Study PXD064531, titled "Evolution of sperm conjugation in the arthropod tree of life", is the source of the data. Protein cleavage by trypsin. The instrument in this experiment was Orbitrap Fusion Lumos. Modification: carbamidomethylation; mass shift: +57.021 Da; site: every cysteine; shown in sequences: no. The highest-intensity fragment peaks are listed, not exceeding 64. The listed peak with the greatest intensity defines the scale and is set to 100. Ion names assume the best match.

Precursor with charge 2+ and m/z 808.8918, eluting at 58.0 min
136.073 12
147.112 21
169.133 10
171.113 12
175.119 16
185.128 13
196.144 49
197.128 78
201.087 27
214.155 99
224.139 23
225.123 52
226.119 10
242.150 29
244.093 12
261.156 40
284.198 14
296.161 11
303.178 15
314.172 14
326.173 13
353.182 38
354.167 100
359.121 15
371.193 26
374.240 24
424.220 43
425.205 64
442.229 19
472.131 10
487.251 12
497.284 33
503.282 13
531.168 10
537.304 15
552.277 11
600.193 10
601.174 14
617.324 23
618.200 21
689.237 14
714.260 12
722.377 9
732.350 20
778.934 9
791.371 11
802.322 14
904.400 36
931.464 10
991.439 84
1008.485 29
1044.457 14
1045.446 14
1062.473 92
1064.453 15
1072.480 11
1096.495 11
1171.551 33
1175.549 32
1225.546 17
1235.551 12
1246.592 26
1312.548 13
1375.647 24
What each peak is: 147.112 (y1 +K), 261.156 (y2 +N), 374.240 (y3 +L), 503.282 (y4 +E), 617.324 (y5 +N), 732.350 (y6 +D), 904.400 (y8 +GD), 991.439 (y9 +S), 1062.473 (y10 +A), 1175.549 (y11 +L), 1246.592 (y12 +A), 242.150 (b2 +QI), 371.193 (b3 +E), 442.229 (b4 +A), 1044.457 (y10-H2O), 1045.446 (y10-NH3), 224.139 (b2-H2O), 225.123 (b2-NH3), 353.182 (b3-H2O), 354.167 (b3-NH3), 424.220 (b4-H2O), 425.205 (b4-NH3), 537.304 (b5-H2O), 1096.495 (b11-H2O), 214.155 (a2), 185.128 (AL internal), 201.087 (EA internal), 244.093 (NE internal), 296.161 (IEA-H2O internal), 314.172 (IEA internal), 359.121 (DNE internal)
Ranking:
1. QIEALASGDDNELNK | 99%
Mods: none
Chemical formula: C66H109N19O28
Theoretical neutral mass: 1615.7689 Da
Bonds covered: 12 of 14
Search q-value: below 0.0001
Precursor neutral mass: 1615.769 Da
Order taken from the database: Q1-I2, G8-D9
Probable second peptide in the scan: VALVYGQM[Oxidation]NEPPGAR [z=2] - 171.113 (b2), 175.119 (y1), 284.198 (b3), 303.178 (y3), 497.284 (y5), 1072.480 (y10), 1235.551 (y11)